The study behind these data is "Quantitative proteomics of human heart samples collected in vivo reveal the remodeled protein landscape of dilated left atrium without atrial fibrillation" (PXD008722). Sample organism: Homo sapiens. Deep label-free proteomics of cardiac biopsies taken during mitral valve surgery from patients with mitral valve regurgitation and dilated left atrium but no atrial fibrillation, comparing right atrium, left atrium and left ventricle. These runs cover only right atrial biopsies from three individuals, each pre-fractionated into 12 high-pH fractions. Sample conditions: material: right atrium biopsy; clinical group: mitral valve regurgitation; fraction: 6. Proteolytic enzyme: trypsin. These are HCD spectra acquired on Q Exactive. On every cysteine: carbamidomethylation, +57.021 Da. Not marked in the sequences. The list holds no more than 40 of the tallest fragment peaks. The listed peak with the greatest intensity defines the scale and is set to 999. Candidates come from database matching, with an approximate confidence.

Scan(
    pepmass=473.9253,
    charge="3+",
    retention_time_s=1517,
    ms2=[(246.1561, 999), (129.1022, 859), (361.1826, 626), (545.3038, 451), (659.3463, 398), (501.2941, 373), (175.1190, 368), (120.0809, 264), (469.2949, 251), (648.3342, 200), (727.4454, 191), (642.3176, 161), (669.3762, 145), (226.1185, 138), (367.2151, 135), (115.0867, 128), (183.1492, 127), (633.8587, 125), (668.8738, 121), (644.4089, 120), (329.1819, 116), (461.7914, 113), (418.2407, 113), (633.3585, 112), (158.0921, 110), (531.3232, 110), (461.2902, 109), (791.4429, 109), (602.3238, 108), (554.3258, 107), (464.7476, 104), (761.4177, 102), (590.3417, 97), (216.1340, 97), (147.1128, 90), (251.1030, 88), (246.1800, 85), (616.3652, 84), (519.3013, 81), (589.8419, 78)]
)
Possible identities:
1. KKDFELNALN[+0.9840]AR, probability 99%
Elemental formula: C62H102N18O20 | Precursor error: +1.6 ppm | Matched intensity: 57% | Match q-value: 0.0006 | Taxon: Homo sapiens
Peak identities:
120.08  imm F
129.10  b2²⁺
158.09  y1-NH3
175.12  y1
246.16  y2
361.18  y3
464.75  b8-H2O²⁺
545.30  y5
642.32  y6-NH3
648.33  b5
659.35  y6
761.42  b6